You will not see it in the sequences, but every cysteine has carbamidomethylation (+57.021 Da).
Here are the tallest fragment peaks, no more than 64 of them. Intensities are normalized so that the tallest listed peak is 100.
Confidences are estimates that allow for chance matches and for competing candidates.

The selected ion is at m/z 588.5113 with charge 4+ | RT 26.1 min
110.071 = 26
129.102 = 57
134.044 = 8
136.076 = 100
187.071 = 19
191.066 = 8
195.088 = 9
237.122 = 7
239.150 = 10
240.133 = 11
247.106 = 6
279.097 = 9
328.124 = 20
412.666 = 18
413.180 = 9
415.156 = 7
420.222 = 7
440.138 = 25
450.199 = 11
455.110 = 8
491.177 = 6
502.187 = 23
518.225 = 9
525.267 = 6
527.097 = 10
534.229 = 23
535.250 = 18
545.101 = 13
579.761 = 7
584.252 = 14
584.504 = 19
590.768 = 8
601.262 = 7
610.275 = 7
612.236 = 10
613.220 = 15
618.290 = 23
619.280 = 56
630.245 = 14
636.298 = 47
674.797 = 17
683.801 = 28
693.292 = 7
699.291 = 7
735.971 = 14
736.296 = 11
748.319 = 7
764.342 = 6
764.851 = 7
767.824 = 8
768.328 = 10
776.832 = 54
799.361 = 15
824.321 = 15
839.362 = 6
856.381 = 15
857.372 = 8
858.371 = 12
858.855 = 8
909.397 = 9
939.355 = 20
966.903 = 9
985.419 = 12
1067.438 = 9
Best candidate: KQYDTYGEEGLKDGHQSSHGD, probability 99%
PTMs: none; Molecular formula: C98H143N29O39; Calculated mass: 2350.0098 Da; Error: +2.7 ppm; Share of listed intensity explained: 75%; Protein match: DnaJ homolog subfamily B member 11 (DNAJB11, Q9UBS4); Residues: 84-104; Species: Homo sapiens; Measured neutral mass: 2350.016 Da
Identified fragments: imm. H (110.071); y1 (134.044); imm. Y (136.076); internal GE (187.071); y2 (191.066); internal GH (195.088); b2-H2O (239.150); b2-NH3 (240.133); internal YD (279.097); y3 (328.124); y8²⁺ (412.666); y4 (415.156); b3 (420.222); y5 (502.187); y15³⁺ (518.225); y10²⁺ (534.229); b4 (535.250); precursor-NH3⁴⁺ (584.252); precursor-NH3⁴⁺+i (584.504); y11²⁺ (590.768); y12-H2O²⁺ (610.275); y6-H2O (612.236); y6-NH3 (613.220); b5-H2O (618.290); y12²⁺ (619.280); y6 (630.245); b5 (636.298); y13-H2O²⁺ (674.797); y13²⁺ (683.801); y14²⁺ (748.319); b13²⁺ (764.342); y15-H2O²⁺ (767.824); y15-H2O²⁺+i (768.328); y15²⁺ (776.832); b6 (799.361); y8 (824.321); b7-NH3 (839.362); b7 (856.381); y16²⁺ (858.371); y9 (939.355); b8 (985.419); y10 (1067.438)

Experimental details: This sample is of Homo sapiens origin. Fragmentation = HCD.